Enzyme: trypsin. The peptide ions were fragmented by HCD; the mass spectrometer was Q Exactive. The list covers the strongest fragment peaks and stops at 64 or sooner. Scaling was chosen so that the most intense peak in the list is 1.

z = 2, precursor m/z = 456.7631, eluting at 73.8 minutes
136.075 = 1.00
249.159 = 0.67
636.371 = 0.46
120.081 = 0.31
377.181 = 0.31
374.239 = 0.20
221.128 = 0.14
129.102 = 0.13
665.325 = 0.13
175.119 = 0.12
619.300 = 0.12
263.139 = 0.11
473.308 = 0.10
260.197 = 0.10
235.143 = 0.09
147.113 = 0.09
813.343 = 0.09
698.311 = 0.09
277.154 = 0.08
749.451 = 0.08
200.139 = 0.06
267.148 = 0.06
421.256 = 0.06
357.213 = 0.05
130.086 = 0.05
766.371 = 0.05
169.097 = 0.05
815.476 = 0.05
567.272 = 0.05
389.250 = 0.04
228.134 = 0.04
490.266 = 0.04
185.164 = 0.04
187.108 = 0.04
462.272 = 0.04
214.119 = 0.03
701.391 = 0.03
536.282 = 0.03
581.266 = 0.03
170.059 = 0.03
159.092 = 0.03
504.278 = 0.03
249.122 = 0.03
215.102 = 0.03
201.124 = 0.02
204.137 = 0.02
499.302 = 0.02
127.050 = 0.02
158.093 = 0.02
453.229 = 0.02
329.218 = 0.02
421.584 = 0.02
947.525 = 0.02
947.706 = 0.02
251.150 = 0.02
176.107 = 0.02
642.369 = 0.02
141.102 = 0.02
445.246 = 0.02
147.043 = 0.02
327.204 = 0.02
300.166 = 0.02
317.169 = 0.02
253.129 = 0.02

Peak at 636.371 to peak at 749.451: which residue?
The gap is 113.080, which matches leucine or isoleucine (L/I), residue mass 113.084.

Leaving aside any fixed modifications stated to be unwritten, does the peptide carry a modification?
No.

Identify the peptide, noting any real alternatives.
YIYVNLK [0.99]

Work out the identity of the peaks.
129.102 (y1-H2O) | 130.086 (y1-NH3) | 136.075 (immonium Y) | 147.113 (y1) | 200.139 (internal-NL-CO) | 214.119 (internal-VN) | 228.134 (internal-NL) | 235.143 (internal-YV-CO) | 249.159 (a2) | 260.197 (y2) | 263.139 (internal-YV) | 277.154 (b2) | 327.204 (internal-VNL) | 357.213 (y3-NH3) | 374.239 (y3) | 377.181 (internal-YVN) | 473.308 (y4) | 490.266 (internal-IYVN) | 636.371 (y5) | 749.451 (y6)